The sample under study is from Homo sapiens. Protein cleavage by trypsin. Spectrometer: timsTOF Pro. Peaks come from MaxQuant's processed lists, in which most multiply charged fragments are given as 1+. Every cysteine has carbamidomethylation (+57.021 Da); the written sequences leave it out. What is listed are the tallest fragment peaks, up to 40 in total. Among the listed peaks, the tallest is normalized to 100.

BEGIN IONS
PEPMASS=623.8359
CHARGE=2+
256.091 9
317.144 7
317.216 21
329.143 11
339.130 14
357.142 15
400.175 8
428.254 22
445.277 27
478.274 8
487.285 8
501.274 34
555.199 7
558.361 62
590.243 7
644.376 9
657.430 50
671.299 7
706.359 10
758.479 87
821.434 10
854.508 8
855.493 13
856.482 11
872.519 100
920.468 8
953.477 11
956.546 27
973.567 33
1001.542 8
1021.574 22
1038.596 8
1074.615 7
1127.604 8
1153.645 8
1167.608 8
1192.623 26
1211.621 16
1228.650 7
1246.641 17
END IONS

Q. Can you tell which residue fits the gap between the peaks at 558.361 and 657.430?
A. The spacing comes out at 99.069. That corresponds to valine (V), residue mass 99.068.

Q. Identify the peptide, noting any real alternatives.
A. GDTTNTVLQGLK (prob. 99%)

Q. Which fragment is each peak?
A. 317.216 (y(3)), 445.277 (y(4)), 558.361 (y(5)), 657.430 (y(6)), 758.479 (y(7)), 872.519 (y(8)), 973.567 (y(9)), 487.285 (y(9)(2+)), 1074.615 (y(10)), 590.243 (b(6)), 428.254 (y(4)-NH3), 854.508 (y(8)-H2O), 855.493 (y(8)-NH3), 956.546 (y(9)-NH3), 256.091 (b(3)-H2O), 357.142 (b(4)-H2O), 671.299 (b(7)-H2O), 317.144 (internal TTN)

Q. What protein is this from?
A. Collagen alpha-1(XII) chain (COL12A1, Q99715), residues 863 to 874.

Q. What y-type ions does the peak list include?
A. y3, y4, y5, y6, y7, y8, y9 and y10.

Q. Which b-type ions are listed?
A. b6.